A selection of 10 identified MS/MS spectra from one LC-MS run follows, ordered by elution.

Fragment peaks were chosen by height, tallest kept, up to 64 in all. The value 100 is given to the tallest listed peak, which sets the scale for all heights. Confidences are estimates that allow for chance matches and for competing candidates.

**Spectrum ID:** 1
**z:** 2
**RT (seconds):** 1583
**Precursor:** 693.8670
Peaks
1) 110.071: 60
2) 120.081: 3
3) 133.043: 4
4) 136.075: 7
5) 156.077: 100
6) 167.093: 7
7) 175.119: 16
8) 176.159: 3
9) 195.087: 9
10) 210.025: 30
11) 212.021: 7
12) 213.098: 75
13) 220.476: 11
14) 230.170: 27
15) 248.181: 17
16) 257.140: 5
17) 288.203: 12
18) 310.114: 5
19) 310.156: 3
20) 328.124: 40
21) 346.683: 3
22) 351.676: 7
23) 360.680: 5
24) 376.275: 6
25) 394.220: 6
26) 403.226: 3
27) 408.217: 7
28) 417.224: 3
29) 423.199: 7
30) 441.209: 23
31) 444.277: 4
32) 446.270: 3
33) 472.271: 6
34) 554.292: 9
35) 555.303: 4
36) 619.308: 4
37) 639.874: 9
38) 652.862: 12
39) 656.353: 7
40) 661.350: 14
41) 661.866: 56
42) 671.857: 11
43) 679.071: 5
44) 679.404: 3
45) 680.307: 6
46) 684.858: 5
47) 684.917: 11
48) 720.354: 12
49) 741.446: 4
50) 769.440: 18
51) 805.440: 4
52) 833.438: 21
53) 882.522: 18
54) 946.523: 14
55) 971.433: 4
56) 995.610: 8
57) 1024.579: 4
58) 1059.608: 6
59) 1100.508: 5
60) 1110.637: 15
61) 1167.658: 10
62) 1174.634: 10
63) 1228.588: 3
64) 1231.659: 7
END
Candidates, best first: {"[TMT6plex]-GGQM[Oxidation]TIILDGH": "99%"}
PTMs: a TMT 6/10/11-plex tag on the N-terminus and oxidation on M4 | Molecular formula: C56[13C]4H100N15[15N]O19S | Error: +1.3 ppm | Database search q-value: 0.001 | From protein: WD40 repeat domain-containing protein (DQK91_09075, A0A6P1ZGB4) | Position in protein: 372-382 | Species: Oceanidesulfovibrio marinus | Observed mass: 1385.719 Da | Stretches of unproven order: G1-Q3
Peak labels: 156.077 -> y1, 213.098 -> y2, 328.124 -> y3, 441.209 -> y4, 554.292 -> y5, 472.271 -> b3, 619.308 -> b4, 720.354 -> b5, 833.438 -> b6, 946.523 -> b7, 1059.608 -> b8, 1174.634 -> b9, 1231.659 -> b10, 195.087 -> y2-H2O, 310.114 -> y3-H2O, 423.199 -> y4-H2O, 656.353 -> b5-CH4SO, 769.440 -> b6-CH4SO, 882.522 -> b7-CH4SO, 995.610 -> b8-CH4SO, 1110.637 -> b9-CH4SO, 1167.658 -> b10-CH4SO, 444.277 -> a3, 805.440 -> a6, 661.866 -> prec-CH4SO^2, 684.858 -> prec-H2O^2, 110.071 -> imm. H, 230.170 -> cleaved tag

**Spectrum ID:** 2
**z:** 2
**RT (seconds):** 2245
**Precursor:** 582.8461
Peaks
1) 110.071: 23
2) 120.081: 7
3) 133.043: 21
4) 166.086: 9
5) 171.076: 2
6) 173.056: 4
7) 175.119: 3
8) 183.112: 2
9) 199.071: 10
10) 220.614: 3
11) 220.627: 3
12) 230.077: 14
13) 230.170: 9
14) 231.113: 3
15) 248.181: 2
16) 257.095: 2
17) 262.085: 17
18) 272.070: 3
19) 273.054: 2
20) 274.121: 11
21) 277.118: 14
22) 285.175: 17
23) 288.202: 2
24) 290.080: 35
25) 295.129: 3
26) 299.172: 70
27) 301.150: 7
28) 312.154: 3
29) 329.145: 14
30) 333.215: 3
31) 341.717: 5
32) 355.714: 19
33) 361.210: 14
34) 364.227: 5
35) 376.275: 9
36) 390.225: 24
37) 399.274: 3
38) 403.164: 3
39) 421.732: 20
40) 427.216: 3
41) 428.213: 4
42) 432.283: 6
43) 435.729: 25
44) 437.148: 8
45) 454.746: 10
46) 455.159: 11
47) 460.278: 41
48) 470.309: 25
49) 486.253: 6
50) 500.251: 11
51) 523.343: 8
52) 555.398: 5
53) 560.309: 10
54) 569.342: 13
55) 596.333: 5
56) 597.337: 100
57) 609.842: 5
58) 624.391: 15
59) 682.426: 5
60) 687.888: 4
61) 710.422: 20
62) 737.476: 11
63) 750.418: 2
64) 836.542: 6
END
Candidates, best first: {"DGGVVITFK[TMT6plex]": "90%"}
PTMs: a TMT 6/10/11-plex tag on K9 | Molecular formula: C51[13C]4H90N11[15N]O15 | Error: +2.0 ppm | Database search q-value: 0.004 | Observed mass: 1163.678 Da | Stretches of unproven order: D1-G2
Peak labels: 376.275 -> y1, 523.343 -> y2, 624.391 -> y3, 737.476 -> y4, 836.542 -> y5, 173.056 -> b2, 230.077 -> b3, 329.145 -> b4, 428.213 -> b5, 301.150 -> a4, 120.081 -> imm. F, 230.170 -> cleaved tag

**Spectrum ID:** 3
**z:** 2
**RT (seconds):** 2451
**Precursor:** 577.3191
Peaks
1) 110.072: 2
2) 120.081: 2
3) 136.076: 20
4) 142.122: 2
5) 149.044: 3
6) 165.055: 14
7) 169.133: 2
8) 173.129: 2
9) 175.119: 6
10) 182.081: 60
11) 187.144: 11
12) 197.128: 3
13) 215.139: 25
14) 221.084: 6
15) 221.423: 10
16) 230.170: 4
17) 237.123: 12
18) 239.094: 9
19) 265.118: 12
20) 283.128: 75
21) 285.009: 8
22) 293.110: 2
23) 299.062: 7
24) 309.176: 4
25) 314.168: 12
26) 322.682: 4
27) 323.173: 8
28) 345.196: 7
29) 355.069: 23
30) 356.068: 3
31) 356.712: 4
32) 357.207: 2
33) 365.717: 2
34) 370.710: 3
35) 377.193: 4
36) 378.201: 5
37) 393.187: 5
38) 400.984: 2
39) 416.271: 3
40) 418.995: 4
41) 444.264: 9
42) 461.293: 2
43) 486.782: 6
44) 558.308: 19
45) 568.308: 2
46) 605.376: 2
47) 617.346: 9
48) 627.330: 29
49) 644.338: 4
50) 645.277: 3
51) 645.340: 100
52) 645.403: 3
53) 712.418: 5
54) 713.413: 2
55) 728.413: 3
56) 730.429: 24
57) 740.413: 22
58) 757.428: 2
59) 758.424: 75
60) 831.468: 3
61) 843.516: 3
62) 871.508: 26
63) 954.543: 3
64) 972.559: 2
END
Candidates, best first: {"[TMT6plex]-DVNSIITY": "99%"}
PTMs: a TMT 6/10/11-plex tag on the N-terminus | Molecular formula: C49[13C]4H85N10[15N]O17 | Error: +0.6 ppm | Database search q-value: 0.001 | From protein: Porin family protein (DQK91_12955, A0A6P1ZGC4) | Position in protein: 46-53 | Species: Oceanidesulfovibrio marinus | Observed mass: 1152.624 Da | Stretches of unproven order: none
Peak labels: 182.081 -> y1, 283.128 -> y2, 345.196 -> b1, 444.264 -> b2, 558.308 -> b3, 645.340 -> b4, 758.424 -> b5, 871.508 -> b6, 972.559 -> b7, 265.118 -> y2-H2O, 378.201 -> y3-H2O, 627.330 -> b4-H2O, 740.413 -> b5-H2O, 954.543 -> b7-H2O, 416.271 -> a2, 617.346 -> a4, 730.429 -> a5, 843.516 -> a6, 568.308 -> prec-H2O^2, 187.144 -> internal IT-CO, 197.128 -> internal IT-H2O, 215.139 -> internal IT, 136.076 -> imm. Y, 230.170 -> cleaved tag

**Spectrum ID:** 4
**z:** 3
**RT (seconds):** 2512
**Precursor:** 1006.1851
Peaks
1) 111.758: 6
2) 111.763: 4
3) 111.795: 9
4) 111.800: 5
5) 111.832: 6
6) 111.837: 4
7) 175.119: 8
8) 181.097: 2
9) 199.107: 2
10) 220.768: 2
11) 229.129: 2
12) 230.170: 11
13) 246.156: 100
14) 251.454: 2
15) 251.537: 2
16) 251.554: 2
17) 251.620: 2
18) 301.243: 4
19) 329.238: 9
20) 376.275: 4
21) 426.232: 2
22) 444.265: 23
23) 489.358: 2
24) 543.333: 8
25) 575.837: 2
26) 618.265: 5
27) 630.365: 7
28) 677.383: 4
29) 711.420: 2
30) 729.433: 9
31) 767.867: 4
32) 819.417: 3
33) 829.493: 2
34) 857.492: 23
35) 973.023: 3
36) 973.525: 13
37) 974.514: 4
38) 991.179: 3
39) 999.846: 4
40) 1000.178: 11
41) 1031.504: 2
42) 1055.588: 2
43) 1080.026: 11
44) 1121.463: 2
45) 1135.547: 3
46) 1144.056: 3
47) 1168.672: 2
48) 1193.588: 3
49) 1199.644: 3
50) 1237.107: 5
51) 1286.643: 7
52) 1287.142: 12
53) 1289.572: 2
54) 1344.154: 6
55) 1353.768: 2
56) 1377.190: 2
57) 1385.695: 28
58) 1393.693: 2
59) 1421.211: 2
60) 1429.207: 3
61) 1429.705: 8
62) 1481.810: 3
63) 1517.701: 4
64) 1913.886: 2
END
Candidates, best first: {"[TMT6plex]-VDVSVQPTINAQPTVVFGC[Carbamidomethyl]RPC[Carbamidomethyl]DAR isolated at M+1": "99%"}
PTMs: a TMT 6/10/11-plex tag on the N-terminus, carbamidomethylation on C19 and carbamidomethylation on C22 | Molecular formula: C126[13C]4H212N37[15N]O40S2 | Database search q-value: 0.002 | From protein: Hydrogenase (E8L03_07150, A0ABX6NDP6) | Position in protein: 83-107 | Species: Oceanidesulfovibrio marinus | Observed mass: 3015.533 Da (M+1 peak) | Stretches of unproven order: N10-A11, P13-R20, P21-C22
Peak labels: 175.119 -> y1, 246.156 -> y2, 181.097 -> y3^2, 618.265 -> y5, 767.867 -> y13^2, 1031.504 -> y18^2, 1080.026 -> y19^2, 1144.056 -> y20^2, 1193.588 -> y21^2, 1237.107 -> y22^2, 1286.643 -> y23^2, 1344.154 -> y24^2, 329.238 -> b1, 444.265 -> b2, 543.333 -> b3, 630.365 -> b4, 729.433 -> b5, 857.492 -> b6, 1055.588 -> b8, 1168.672 -> b9, 1353.768 -> b11, 1481.810 -> b12, 1199.644 -> b20^2, 1385.695 -> b23^2, 1421.211 -> b24^2, 229.129 -> y2-NH3, 1121.463 -> y9-NH3, 1517.701 -> y13-NH3, 1135.547 -> y20-NH3^2, 711.420 -> b5-H2O, 1377.190 -> b23-NH3^2, 301.243 -> a1, 829.493 -> a6, 999.846 -> prec-H2O^3, 1000.178 -> prec-NH3^3, 199.107 -> internal PT, 426.232 -> internal VQPT, 230.170 -> cleaved tag, 1287.142 -> y23^2 isotope

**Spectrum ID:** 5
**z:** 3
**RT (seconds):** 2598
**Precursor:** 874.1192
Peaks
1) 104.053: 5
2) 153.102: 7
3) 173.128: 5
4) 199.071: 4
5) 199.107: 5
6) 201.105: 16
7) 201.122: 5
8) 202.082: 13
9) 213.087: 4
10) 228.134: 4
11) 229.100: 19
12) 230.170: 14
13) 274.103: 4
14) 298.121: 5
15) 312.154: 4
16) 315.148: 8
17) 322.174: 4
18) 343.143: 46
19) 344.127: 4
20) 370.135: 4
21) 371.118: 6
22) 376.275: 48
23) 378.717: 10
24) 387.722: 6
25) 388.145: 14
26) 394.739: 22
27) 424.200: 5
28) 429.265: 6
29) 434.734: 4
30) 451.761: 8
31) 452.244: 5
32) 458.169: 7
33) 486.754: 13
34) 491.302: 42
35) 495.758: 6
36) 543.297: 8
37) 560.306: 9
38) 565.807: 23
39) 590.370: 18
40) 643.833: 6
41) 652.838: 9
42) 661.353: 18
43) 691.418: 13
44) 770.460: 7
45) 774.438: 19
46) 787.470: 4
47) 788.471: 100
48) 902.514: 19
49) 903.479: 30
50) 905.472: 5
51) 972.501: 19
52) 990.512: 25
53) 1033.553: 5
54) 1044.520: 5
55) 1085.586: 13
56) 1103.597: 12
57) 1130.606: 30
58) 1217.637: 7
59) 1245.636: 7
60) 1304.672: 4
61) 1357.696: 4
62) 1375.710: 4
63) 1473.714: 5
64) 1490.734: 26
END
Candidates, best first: {"[TMT6plex]-AQMTLESINSADPMNPTVDK[TMT6plex]": "99%"}
PTMs: a TMT 6/10/11-plex tag on the N-terminus and a TMT 6/10/11-plex tag on K20 | Molecular formula: C105[13C]8H188N26[15N]2O38S2 | Error: +2.6 ppm | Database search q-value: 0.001 | Observed mass: 2619.336 Da | Stretches of unproven order: A1-Q2
Peak labels: 376.275 -> y1, 491.302 -> y2, 590.370 -> y3, 691.418 -> y4, 788.471 -> y5, 394.739 -> y5^2, 902.514 -> y6, 451.761 -> y6^2, 1033.553 -> y7, 1130.606 -> y8, 565.807 -> y8^2, 1245.636 -> y9, 429.265 -> b2, 560.306 -> b3, 661.353 -> b4, 774.438 -> b5, 903.479 -> b6, 990.512 -> b7, 1103.597 -> b8, 1217.637 -> b9, 1304.672 -> b10, 1375.710 -> b11, 1490.734 -> b12, 770.460 -> y5-H2O, 972.501 -> b7-H2O, 1085.586 -> b8-H2O, 1357.696 -> b11-H2O, 1473.714 -> b12-NH3, 173.128 -> internal SI-CO, 199.107 -> internal PT, 201.105 -> internal PM-CO, 201.122 -> internal SI, 202.082 -> internal NS, 213.087 -> internal DP, 228.134 -> internal IN, 229.100 -> internal PM, 274.103 -> internal SAD, 343.143 -> internal PMN, 344.127 -> internal DPM, 388.145 -> internal NSAD, 458.169 -> internal DPMN, 104.053 -> imm. M, 230.170 -> cleaved tag

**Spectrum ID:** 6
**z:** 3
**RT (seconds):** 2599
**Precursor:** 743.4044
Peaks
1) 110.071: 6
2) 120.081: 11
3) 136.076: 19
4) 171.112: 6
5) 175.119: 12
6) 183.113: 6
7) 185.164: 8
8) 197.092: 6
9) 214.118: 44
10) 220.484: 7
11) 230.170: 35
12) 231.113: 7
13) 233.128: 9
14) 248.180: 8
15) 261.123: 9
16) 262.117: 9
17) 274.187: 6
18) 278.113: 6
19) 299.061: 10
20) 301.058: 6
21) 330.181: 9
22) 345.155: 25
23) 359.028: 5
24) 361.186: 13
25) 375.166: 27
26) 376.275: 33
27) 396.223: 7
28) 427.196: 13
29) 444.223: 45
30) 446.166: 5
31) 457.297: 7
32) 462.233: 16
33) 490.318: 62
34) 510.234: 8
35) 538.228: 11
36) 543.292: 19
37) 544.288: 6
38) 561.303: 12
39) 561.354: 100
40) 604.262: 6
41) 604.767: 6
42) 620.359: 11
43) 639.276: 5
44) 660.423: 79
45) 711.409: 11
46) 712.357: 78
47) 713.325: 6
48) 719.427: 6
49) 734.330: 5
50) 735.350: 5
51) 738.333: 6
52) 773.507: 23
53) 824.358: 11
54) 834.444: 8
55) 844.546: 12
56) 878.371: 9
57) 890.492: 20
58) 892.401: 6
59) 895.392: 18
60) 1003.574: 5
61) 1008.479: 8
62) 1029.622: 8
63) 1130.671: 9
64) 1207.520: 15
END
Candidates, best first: {"VNFTVPYNYTGQAIVANK[TMT6plex]": "99%"}
PTMs: a TMT 6/10/11-plex tag on K18 | Molecular formula: C100[13C]4H159N24[15N]O29 | Error: +3.3 ppm | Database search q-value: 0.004 | From protein: Amino acid ABC transporter substrate-binding protein (DQK91_17565, A0A6P1ZCS0) | Position in protein: 122-139 | Species: Oceanidesulfovibrio marinus | Observed mass: 2227.191 Da | Stretches of unproven order: V1-N2, P6-Y9, G11-Q12
Peak labels: 376.275 -> y1, 490.318 -> y2, 561.354 -> y3, 660.423 -> y4, 773.507 -> y5, 844.546 -> y6, 1029.622 -> y8, 1130.671 -> y9, 834.444 -> y13^2, 214.118 -> b2, 361.186 -> b3, 462.233 -> b4, 561.303 -> b5, 197.092 -> b2-NH3, 444.223 -> b4-H2O, 543.292 -> b5-H2O, 171.112 -> internal VA, 233.128 -> internal PY-CO, 261.123 -> internal PY, 262.117 -> internal NF, 278.113 -> internal YN, 375.166 -> internal PYN, 538.228 -> internal PYNY, 639.276 -> internal PYNYT, 120.081 -> imm. F, 136.076 -> imm. Y, 230.170 -> cleaved tag

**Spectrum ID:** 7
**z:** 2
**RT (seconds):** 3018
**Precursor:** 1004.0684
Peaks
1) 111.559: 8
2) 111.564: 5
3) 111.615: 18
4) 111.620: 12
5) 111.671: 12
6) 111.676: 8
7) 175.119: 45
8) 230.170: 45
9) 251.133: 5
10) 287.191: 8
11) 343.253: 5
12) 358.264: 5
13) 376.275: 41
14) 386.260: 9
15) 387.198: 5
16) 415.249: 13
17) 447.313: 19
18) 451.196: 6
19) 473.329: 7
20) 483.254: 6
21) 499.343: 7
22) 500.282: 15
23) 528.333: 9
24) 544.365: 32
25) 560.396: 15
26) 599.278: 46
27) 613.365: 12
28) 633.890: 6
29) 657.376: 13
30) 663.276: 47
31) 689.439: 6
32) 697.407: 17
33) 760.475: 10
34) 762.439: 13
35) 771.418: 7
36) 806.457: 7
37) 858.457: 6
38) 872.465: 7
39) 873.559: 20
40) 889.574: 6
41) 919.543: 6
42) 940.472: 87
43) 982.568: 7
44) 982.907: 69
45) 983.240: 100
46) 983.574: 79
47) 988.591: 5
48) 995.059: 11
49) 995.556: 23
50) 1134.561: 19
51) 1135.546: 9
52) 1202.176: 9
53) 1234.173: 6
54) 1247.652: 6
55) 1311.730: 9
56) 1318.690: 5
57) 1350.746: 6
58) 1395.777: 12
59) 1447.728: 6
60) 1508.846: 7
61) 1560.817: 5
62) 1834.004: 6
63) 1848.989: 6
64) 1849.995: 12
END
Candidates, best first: {"[TMT6plex]-GQLENTFDIAELAK[TMT6plex]": "90%"}
PTMs: a TMT 6/10/11-plex tag on the N-terminus and a TMT 6/10/11-plex tag on K14 | Molecular formula: C84[13C]8H149N19[15N]2O28 | Error: +6.6 ppm | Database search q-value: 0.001 | Observed mass: 2006.122 Da | Stretches of unproven order: none
Peak labels: 376.275 -> y1, 447.313 -> y2, 560.396 -> y3, 689.439 -> y4, 760.475 -> y5, 873.559 -> y6, 988.591 -> y7, 1350.746 -> y10, 287.191 -> b1, 415.249 -> b2, 528.333 -> b3, 657.376 -> b4, 771.418 -> b5, 872.465 -> b6, 1134.561 -> b8, 1247.652 -> b9, 1318.690 -> b10, 1447.728 -> b11, 1560.817 -> b12, 358.264 -> y1-H2O, 995.059 -> prec-H2O^2, 995.556 -> prec-NH3^2, 230.170 -> cleaved tag

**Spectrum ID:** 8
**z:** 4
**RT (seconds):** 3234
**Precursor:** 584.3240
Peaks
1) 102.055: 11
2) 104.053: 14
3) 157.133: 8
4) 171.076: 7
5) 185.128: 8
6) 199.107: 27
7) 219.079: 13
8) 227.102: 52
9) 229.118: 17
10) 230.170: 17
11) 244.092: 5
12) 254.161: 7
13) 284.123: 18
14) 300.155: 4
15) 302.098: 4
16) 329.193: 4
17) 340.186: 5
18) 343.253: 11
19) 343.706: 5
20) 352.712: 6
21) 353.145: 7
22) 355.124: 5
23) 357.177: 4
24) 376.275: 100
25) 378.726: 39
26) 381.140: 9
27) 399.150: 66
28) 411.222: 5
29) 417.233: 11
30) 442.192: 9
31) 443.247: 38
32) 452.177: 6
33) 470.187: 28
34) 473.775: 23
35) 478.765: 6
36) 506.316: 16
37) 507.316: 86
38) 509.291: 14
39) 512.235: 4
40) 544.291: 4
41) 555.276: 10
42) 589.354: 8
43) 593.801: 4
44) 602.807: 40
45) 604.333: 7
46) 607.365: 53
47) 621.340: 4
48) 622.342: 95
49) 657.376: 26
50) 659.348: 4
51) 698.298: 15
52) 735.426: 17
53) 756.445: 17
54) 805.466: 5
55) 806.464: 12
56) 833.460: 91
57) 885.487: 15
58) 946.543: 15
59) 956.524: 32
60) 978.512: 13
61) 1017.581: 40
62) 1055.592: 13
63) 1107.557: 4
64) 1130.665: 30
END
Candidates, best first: {"[TMT6plex]-IYTPEIALPEGDALDMK[TMT6plex]": "99%"}
PTMs: a TMT 6/10/11-plex tag on the N-terminus and a TMT 6/10/11-plex tag on K17 | Molecular formula: C100[13C]8H174N20[15N]2O32S | Error: +3.2 ppm | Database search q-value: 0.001 | From protein: DUF4198 domain-containing protein (DQK91_18590, A0A6P1ZCS2) | Position in protein: 25-41 | Species: Oceanidesulfovibrio marinus | Observed mass: 2333.267 Da | Stretches of unproven order: P4-E5, G11-D12
Peak labels: 376.275 -> y1, 507.316 -> y2, 254.161 -> y2^2, 622.342 -> y3, 735.426 -> y4, 806.464 -> y5, 978.512 -> y7, 1107.557 -> y8, 602.807 -> y9^2, 659.348 -> y10^2, 343.253 -> b1, 506.316 -> b2, 607.365 -> b3, 833.460 -> b5, 946.543 -> b6, 1017.581 -> b7, 1130.665 -> b8, 604.333 -> y3-H2O, 593.801 -> y9-H2O^2, 589.354 -> b3-H2O, 805.466 -> a5, 157.133 -> internal IA-CO, 185.128 -> internal IA, 199.107 -> internal TP, 227.102 -> internal PE, 229.118 -> internal LD, 244.092 -> internal GDA, 284.123 -> internal PEG, 300.155 -> internal DAL, 302.098 -> internal EGD, 340.186 -> internal PEI, 357.177 -> internal GDAL, 399.150 -> internal PEGD, 411.222 -> internal PEIA, 470.187 -> internal PEGDA, 102.055 -> imm. E, 104.053 -> imm. M, 230.170 -> cleaved tag

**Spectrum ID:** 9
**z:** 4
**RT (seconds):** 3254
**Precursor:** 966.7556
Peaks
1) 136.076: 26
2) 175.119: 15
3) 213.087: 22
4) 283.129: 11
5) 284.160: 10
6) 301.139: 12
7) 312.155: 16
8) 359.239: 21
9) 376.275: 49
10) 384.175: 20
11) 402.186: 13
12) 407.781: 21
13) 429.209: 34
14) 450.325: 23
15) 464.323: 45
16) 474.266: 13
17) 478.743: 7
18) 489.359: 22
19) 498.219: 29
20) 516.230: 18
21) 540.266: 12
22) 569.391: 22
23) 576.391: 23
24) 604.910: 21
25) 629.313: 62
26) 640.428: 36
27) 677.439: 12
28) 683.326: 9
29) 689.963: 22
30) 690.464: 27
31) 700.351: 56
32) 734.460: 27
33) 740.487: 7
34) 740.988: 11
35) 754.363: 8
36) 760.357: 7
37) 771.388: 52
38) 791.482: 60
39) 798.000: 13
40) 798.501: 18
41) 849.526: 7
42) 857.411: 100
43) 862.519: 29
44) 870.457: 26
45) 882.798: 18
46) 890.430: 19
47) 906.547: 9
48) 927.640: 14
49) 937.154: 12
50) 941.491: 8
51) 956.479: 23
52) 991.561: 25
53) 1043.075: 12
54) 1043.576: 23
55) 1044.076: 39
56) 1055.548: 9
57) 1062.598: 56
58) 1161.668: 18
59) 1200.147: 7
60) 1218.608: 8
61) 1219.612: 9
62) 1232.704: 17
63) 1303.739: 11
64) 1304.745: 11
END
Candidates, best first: {"[TMT6plex]-K[TMT6plex]LNIPIAAVTDTNC[Carbamidomethyl]DPDVIDYVVPGNDDAIR with a sodium ion in place of a proton (+21.982 Da) (unlocalised)": "90%"}
From protein: Small ribosomal subunit protein uS2 (rpsB, A0A6P1ZKW0) | Position in protein: 178-208 | Species: Oceanidesulfovibrio marinus | Observed mass: 3862.993 Da
Peak labels: 175.119 -> y1, 359.239 -> y3, 474.266 -> y4, 760.357 -> y7, 857.411 -> y8, 429.209 -> y8^2, 956.479 -> y9, 478.743 -> y9^2, 1055.548 -> y10, 1218.608 -> y11, 890.430 -> y16^2, 407.781 -> b3^2, 927.640 -> b4, 464.323 -> b4^2, 569.391 -> b6^2, 604.910 -> b7^2, 640.428 -> b8^2, 689.963 -> b9^2, 740.487 -> b10^2, 798.000 -> b11^2, 1043.075 -> b15^2, 136.076 -> imm. Y, 690.464 -> b9^2 isotope, 740.988 -> b10^2 isotope, 798.501 -> b11^2 isotope, 1043.576 -> b15^2 isotope, 1044.076 -> b15^2 2nd isotope, 1219.612 -> y11 isotope

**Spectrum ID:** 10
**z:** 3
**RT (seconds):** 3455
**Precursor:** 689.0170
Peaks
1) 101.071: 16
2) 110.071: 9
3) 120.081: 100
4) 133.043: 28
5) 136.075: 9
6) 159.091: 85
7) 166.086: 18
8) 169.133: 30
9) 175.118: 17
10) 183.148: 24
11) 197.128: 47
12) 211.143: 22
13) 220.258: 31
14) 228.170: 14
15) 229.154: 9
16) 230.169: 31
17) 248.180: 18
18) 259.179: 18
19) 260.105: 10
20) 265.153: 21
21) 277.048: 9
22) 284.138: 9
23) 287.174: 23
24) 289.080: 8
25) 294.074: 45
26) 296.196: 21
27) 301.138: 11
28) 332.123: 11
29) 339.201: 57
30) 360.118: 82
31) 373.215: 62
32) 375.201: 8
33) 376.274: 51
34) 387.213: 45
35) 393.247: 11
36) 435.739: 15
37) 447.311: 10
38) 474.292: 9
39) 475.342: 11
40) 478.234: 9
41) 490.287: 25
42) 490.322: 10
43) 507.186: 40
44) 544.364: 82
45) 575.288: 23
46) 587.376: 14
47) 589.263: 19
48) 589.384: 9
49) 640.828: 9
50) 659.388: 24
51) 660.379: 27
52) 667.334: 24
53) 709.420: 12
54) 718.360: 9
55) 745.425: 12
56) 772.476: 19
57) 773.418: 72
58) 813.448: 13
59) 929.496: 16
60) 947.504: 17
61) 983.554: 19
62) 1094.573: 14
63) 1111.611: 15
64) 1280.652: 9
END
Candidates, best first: {"[TMT6plex]-MLLSDGTFWPVPVVC[Carbamidomethyl]D": "90%"}
PTMs: a TMT 6/10/11-plex tag on the N-terminus and carbamidomethylation on C15 | Molecular formula: C92[13C]4H146N19[15N]O26S2 | Error: +1.4 ppm | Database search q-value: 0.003 | From protein: sulfate adenylyltransferase (sat, A0A6P1ZKR7) | Position in protein: 73-88 | Species: Oceanidesulfovibrio marinus | Observed mass: 2064.029 Da | Stretches of unproven order: M1-L2, S4-T7, P10-V11, P12-V14, C15-D16
Peak labels: 294.074 -> y2, 589.263 -> y5, 474.292 -> b2, 587.376 -> b3, 947.504 -> b7, 1094.573 -> b8, 1280.652 -> b9, 929.496 -> b7-H2O, 296.196 -> internal VPV, 393.247 -> internal PVPV, 120.081 -> imm. F, 133.043 -> imm. C(cam), 159.091 -> imm. W, 230.169 -> cleaved tag

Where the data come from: Source species: Oceanidesulfovibrio marinus. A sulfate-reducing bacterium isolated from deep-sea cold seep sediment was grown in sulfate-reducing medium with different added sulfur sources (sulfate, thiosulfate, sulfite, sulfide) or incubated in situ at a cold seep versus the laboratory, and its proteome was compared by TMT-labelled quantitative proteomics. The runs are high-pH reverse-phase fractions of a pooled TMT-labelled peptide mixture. Sample conditions: run type: fraction series; strain: CS1; material: cells. enzyme=trypsin. The fragmentation method was HCD, and the measurements were made on Q Exactive Plus.